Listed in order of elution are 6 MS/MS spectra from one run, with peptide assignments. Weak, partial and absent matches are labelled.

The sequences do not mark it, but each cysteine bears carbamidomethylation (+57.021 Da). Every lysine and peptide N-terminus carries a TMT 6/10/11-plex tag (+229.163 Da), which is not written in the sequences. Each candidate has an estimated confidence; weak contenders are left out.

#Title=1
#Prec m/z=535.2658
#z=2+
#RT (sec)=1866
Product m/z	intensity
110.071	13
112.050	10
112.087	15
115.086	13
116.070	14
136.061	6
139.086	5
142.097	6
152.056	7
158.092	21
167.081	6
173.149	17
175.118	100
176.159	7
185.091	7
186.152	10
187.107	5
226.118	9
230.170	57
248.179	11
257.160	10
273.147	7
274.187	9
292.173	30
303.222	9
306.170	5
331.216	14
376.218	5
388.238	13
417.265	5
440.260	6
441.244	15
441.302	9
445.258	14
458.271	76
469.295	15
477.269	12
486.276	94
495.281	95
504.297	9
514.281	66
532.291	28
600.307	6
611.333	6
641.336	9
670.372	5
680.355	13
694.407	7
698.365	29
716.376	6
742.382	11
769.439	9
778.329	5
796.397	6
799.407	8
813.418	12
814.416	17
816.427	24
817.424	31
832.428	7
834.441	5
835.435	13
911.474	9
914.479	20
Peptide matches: {"TGGS[Phospho]PSVR": "99%"}
Source protein: Msx2-interacting protein (SPEN, Q96T58)
Fragment assignments:
| m/z | ion |
|---|---|
| 175.12 | y1 +R |
| 274.19 | y2 +V |
| 458.27 | y4 +PS |
| 331.22 | b1 +T |
| 388.24 | b2 +G |
| 445.26 | b3 +G |
| 158.09 | y1-17 |
| 257.16 | y2-17 |
| 440.26 | y4-18 |
| 441.24 | y4-17 |
| 641.34 | y7-98 |
| 514.28 | b4-98 |
| 611.33 | b5-98 |
| 698.37 | b6-98 |
| 778.33 | b6-18 |
| 303.22 | a1 |
| 417.27 | a3 |
| 486.28 | precursor-98(2+) |
| 167.08 | int(PS-18) |
| 185.09 | int(PS) |
| 187.11 | int(SV) |
| 112.09 | immonium R-17 |
| 230.17 | whole tag |

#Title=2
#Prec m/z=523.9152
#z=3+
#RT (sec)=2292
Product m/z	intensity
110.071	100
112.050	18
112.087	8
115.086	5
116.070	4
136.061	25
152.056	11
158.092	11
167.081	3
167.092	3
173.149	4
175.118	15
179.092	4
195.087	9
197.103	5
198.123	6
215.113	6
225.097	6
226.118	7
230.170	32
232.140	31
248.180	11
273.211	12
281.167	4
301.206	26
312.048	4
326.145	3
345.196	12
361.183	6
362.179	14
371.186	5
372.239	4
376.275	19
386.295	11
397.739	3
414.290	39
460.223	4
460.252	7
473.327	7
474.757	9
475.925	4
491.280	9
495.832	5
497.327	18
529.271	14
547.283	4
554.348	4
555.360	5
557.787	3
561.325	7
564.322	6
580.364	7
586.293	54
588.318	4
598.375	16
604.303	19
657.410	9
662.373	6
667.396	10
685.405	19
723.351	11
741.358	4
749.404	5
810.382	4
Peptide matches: {"ALM[Oxidation]TSHGS[Phospho]VEGR": "90%", "ALM[Oxidation]TS[Phospho]HGSVEGR": "5%"}
The site of the modification is ambiguous.
Source protein: Protein ECT2 (ECT2, Q9H8V3)
Fragment assignments, taking the likeliest candidate:
| m/z | ion |
|---|---|
| 175.12 | y1 +R |
| 232.14 | y2 +G |
| 361.18 | y3 +E |
| 460.25 | y4 +V |
| 301.21 | b1 +A |
| 414.29 | b2 +L |
| 561.33 | b3 +M[Oxidation] |
| 662.37 | b4 +T |
| 749.40 | b5 +S |
| 158.09 | y1-17 |
| 215.11 | y2-17 |
| 529.27 | y5-98 |
| 586.29 | y6-98 |
| 723.35 | y7-98 |
| 362.18 | y7-98(2+) |
| 810.38 | y8-98 |
| 497.33 | b3-64 |
| 598.38 | b4-64 |
| 685.41 | b5-64 |
| 273.21 | a1 |
| 386.30 | a2 |
| 167.09 | int(HG-28) |
| 195.09 | int(HG) |
| 197.10 | int(SH-28) |
| 225.10 | int(SH) |
| 326.15 | int(TSH) |
| 110.07 | immonium H |
| 112.09 | immonium R-17 |
| 230.17 | whole tag |

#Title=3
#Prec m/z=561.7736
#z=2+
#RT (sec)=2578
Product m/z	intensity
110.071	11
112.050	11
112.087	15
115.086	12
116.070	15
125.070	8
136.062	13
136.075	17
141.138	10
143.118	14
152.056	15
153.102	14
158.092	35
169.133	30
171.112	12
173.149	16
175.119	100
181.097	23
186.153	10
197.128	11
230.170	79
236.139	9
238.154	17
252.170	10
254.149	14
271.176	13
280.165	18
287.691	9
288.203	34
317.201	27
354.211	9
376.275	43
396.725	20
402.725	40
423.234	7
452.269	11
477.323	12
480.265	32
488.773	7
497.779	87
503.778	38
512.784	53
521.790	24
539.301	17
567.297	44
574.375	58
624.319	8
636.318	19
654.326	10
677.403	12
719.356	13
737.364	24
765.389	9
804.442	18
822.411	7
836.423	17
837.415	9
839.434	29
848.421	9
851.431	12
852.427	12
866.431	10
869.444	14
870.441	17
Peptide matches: {"SYSST[Phospho]LR": "80%", "SYSS[Phospho]TLR": "15%"}
The site of the modification is ambiguous.
Source protein: Myotubularin-related protein 10 (MTMR10, Q9NXD2)
Fragment assignments, taking the likeliest candidate:
| m/z | ion |
|---|---|
| 175.12 | y1 +R |
| 288.20 | y2 +L |
| 317.20 | b1 +S |
| 480.27 | b2 +Y |
| 567.30 | b3 +S |
| 654.33 | b4 +S |
| 158.09 | y1-17 |
| 271.18 | y2-17 |
| 636.32 | b4-18 |
| 737.36 | b5-98 |
| 452.27 | a2 |
| 539.30 | a3 |
| 512.78 | precursor-98(2+) |
| 112.09 | immonium R-17 |
| 136.08 | immonium Y |
| 230.17 | whole tag |

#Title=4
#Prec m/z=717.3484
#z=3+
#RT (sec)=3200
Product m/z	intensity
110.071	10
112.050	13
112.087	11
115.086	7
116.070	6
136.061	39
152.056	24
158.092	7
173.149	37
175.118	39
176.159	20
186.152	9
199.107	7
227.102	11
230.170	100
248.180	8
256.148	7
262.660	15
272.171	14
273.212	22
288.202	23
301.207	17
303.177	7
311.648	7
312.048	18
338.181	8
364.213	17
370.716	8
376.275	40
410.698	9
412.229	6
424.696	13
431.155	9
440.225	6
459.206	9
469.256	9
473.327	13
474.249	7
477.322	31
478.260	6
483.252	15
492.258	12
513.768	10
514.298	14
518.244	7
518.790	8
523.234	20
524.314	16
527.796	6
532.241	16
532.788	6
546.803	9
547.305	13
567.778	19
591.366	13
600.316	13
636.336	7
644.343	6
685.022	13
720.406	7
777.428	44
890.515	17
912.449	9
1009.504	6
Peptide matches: {"S[Phospho]RS[Phospho]PESQVIGENTK": "98%"}
Source protein: Isoform 2 of Zinc finger Ran-binding domain-containing protein 2 (ZRANB2, O95218-2)
Fragment assignments:
| m/z | ion |
|---|---|
| 376.28 | y1 +K |
| 477.32 | y2 +T |
| 591.37 | y3 +N |
| 720.41 | y4 +E |
| 777.43 | y5 +G |
| 890.52 | y6 +I |
| 311.65 | b3-98(2+) |
| 424.70 | b5-98(2+) |
| 532.24 | b7-98(2+) |
| 112.09 | immonium R-17 |
| 230.17 | whole tag |

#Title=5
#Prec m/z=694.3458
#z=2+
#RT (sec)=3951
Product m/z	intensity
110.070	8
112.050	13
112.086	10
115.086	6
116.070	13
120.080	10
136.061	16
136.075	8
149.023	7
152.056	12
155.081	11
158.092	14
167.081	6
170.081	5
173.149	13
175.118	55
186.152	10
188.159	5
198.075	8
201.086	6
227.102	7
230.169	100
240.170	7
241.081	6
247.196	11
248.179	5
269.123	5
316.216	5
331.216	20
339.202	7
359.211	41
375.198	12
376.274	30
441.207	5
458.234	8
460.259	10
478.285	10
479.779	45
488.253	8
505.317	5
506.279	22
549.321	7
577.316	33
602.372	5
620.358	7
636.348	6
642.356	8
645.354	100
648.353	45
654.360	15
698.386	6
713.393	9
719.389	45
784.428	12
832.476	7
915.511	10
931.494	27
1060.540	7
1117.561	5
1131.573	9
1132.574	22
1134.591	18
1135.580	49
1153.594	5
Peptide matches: {"EFAAALT[Phospho]AER": "99%"}
Source protein: Histone-lysine N-methyltransferase EZH2 (EZH2, Q15910)
Fragment assignments:
| m/z | ion |
|---|---|
| 175.12 | y1 +R |
| 375.20 | y3 +AE |
| 359.21 | b1 +E |
| 506.28 | b2 +F |
| 577.32 | b3 +A |
| 648.35 | b4 +A |
| 719.39 | b5 +A |
| 832.48 | b6 +L |
| 158.09 | y1-17 |
| 458.23 | y4-98 |
| 642.36 | y6-98 |
| 713.39 | y7-98 |
| 784.43 | y8-98 |
| 931.49 | y9-98 |
| 915.51 | b7-98 |
| 331.22 | a1 |
| 478.29 | a2 |
| 549.32 | a3 |
| 620.36 | a4 |
| 645.35 | precursor-98(2+) |
| 201.09 | int(AE) |
| 112.09 | immonium R-17 |
| 120.08 | immonium F |
| 230.17 | whole tag |

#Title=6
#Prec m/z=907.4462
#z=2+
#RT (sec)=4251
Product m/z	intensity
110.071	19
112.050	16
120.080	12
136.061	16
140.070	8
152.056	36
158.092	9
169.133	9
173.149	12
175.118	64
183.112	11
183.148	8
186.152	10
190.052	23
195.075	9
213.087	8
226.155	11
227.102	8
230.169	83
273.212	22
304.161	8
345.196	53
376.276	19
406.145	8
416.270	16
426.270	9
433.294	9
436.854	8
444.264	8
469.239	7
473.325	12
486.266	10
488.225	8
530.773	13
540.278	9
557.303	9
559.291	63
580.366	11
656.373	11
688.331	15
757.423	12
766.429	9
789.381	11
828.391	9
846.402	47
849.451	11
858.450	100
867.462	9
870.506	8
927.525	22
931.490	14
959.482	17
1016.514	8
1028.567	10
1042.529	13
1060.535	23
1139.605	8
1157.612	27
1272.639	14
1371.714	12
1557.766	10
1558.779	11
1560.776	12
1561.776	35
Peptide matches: {"DVDETGITVAS[Phospho]LER": "99%"}
Source protein: Zinc finger CCCH domain-containing protein 15 (ZC3H15, Q8WU90)
Fragment assignments:
| m/z | ion |
|---|---|
| 175.12 | y1 +R |
| 304.16 | y2 +E |
| 345.20 | b1 +D |
| 444.26 | b2 +V |
| 559.29 | b3 +D |
| 688.33 | b4 +E |
| 789.38 | b5 +T |
| 846.40 | b6 +G |
| 959.48 | b7 +I |
| 1060.54 | b8 +T |
| 158.09 | y1-17 |
| 486.27 | y4-98 |
| 557.30 | y5-98 |
| 656.37 | y6-98 |
| 757.42 | y7-98 |
| 870.51 | y8-98 |
| 927.53 | y9-98 |
| 1028.57 | y10-98 |
| 1157.61 | y11-98 |
| 1272.64 | y12-98 |
| 1371.71 | y13-98 |
| 828.39 | b6-18 |
| 1042.53 | b8-18 |
| 416.27 | a2 |
| 931.49 | a7 |
| 858.45 | precursor-98(2+) |
| 230.17 | whole tag |

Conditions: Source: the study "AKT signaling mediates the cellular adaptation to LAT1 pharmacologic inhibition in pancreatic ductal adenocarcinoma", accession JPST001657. The sample comes from Homo sapiens. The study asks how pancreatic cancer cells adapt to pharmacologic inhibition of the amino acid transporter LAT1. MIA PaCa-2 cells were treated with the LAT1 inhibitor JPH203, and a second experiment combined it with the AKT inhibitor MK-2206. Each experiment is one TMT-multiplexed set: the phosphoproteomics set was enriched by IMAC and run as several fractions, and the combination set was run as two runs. Proteolysis: trypsin. Measurements were performed with Q Exactive as the instrument.